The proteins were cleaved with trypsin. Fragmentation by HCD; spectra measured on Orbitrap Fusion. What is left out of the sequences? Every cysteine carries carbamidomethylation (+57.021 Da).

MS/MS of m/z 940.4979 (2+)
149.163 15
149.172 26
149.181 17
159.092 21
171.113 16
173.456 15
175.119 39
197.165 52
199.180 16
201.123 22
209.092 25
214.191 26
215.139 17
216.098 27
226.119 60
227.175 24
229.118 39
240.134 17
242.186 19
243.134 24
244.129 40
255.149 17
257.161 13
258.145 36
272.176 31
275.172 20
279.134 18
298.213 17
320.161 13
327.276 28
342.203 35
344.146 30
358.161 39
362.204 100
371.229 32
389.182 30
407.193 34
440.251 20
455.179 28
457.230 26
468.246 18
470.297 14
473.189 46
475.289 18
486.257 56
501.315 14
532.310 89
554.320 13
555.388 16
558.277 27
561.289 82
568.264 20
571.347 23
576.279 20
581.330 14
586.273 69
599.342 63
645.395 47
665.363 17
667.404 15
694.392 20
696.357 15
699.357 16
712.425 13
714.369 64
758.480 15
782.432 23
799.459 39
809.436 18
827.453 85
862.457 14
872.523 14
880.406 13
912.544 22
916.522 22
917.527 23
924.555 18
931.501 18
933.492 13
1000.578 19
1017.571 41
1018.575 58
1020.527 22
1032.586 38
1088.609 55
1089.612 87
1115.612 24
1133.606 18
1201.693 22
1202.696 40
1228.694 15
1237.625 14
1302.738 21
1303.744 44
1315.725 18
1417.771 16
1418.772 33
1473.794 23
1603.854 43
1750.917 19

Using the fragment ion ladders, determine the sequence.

The precursor at m/z 940.4979, charge 2+, has a neutral mass of 1878.981 Da.

y series, reading in from the C-terminus, initial value water plus a proton (19.018):
y2 275.172: +256.154 = maybe K + Q; order not shown
y3 362.204: +87.032 = S
y4 475.289: +113.085 = L/I
y5 532.310: +57.021 = G
y6 645.395: +113.085 = L/I
y7 758.480: +113.085 = L/I
y8 872.523: +114.043 = N
y9 1000.578: +128.055 = Q
y10 1115.612: +115.034 = D
y11 1228.694: +113.082 = L/I
y12 1315.725: +87.031 = S
y14 1473.794: +158.069 = maybe A + S, or G + T; order not shown
From the end of the y ladder to the whole peptide (MH+): 406.19 = residues not identified by this step

b series, N-terminal residue first, counted from a proton (1.007):
b2 244.129: +243.122 = maybe D + K, or R + S; order not shown
b3 407.193: +163.064 = Y
b? 880.406: +473.213 = residues not identified by this step

What the steps support is [243.122]Y[158.069]SLDQNLLGLS[256.154]; they leave the rest open. L = Leu or Ile.

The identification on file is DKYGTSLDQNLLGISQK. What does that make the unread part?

DK accounts for the 243.122 gap (calc. 243.122).
GT accounts for the 158.069 gap (calc. 158.069).
QK accounts for the 256.154 gap (calc. 256.154).
Peptide mass: 1878.969 Da (calculated).

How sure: 90%
Explained peaks:
226.119,b2-H2O
244.129,b2
257.161,y2-H2O
258.145,y2-NH3
275.172,y2
362.204,y3
371.229,internal LGIS
389.182,b3-H2O
407.193,b3
475.289,y4
532.310,y5
645.395,y6
758.480,y7
872.523,y8
880.406,b8
1000.578,y9
1115.612,y10
1228.694,y11
1315.725,y12
1473.794,y14
Apparently also in the isolation window: KFGGADTLATSNTIAAAIR [z=2] - y1 175.119, y5 501.315, b6 576.279, y9 916.522, y10 1017.571, y11 1088.609, y12 1201.693, y13 1302.738, y14 1417.771